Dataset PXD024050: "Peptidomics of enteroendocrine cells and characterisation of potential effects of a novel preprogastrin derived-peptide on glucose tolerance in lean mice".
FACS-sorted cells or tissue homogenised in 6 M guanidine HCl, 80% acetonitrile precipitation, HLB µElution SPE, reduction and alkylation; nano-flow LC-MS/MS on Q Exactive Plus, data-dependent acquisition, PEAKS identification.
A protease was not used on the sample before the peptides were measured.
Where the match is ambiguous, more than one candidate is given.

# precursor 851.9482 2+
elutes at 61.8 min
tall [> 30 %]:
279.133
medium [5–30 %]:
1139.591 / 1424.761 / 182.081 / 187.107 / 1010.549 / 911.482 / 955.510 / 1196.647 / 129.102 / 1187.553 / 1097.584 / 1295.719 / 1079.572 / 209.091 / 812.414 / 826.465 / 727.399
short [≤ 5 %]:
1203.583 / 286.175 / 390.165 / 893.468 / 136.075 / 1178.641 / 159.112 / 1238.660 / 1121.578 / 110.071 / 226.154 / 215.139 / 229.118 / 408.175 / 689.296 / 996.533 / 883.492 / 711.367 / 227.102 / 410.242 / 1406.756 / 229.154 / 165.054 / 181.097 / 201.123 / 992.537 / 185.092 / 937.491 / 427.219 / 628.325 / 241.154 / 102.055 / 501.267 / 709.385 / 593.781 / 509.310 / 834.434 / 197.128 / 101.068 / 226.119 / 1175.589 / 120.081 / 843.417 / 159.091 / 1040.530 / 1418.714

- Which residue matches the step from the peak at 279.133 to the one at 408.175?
  The separation is 129.042, consistent with glutamate (E) at residue mass 129.043.

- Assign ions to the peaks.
  y1 +Y 182.08
y2 +P 279.13
y3 +E 408.18
b2 +SV 187.11
b3 +V 286.18
b10 996.53
b11 +T 1097.58
b12 +V 1196.65
b13 +V 1295.72
b14 +E 1424.76
y3-18 390.17
b11-18 1079.57
b12-18 1178.64
b14-18 1406.76
a2 159.11
int. PS 185.09
int. VP 197.13
int. TV 201.12
int. EP-18 209.09
int. PK 226.15
int. EP 227.10
int. VE 229.12
int. PSPKV 509.31
int. PKVSDT 628.33
imm. E 102.06
imm. Y 136.08

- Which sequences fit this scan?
  1. SVVPSPKVSDTVVEPY (0.99)

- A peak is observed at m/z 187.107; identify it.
  m/z 187.107 is b2: the first 2 residues (SV), charge 1+.